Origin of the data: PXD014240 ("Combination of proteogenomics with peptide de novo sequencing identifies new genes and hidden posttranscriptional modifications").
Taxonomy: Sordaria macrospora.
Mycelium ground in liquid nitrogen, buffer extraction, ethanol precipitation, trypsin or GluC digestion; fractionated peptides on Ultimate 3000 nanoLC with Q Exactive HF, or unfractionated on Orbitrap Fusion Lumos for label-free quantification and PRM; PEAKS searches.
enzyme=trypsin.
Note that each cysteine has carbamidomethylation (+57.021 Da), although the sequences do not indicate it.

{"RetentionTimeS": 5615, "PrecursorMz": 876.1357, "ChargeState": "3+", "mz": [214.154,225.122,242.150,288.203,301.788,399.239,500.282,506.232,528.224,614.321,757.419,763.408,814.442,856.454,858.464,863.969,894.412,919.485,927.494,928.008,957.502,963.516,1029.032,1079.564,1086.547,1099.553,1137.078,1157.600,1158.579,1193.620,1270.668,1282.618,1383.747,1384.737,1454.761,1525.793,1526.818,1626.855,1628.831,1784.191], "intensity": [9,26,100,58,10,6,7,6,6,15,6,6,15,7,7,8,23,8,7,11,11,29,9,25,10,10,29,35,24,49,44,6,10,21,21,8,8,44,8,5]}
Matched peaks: 288.20 is y2 +LR, 500.28 is y4 +PD, 614.32 is y5 +N, 856.45 is y7 +NK, 957.50 is y8 +T, 1086.55 is y9 +E, 1157.60 is y10 +A, 1270.67 is y11 +L, 1383.75 is y12 +L, 1454.76 is y13 +A, 1525.79 is y14 +A, 763.41 is y14²⁺, 1626.86 is y15 +T, 927.49 is y17²⁺ +QV, 242.15 is b2 +LQ, 225.12 is b2-NH3, 214.15 is a2
Candidate: LQLDTMAQVTAALLAETNKNPDLR, firm
Chemical formula: C112H192N32O38S | Theoretical neutral mass: 2625.3796 Da | Explained intensity: 56% | Protein: PH domain-containing protein (SMACR_01261, A0A8S8ZXG5) | Residues whose order the peaks leave open: L1-Q2, L3-A7, Q8-V9, N18-K19, P21-D22, L23-R24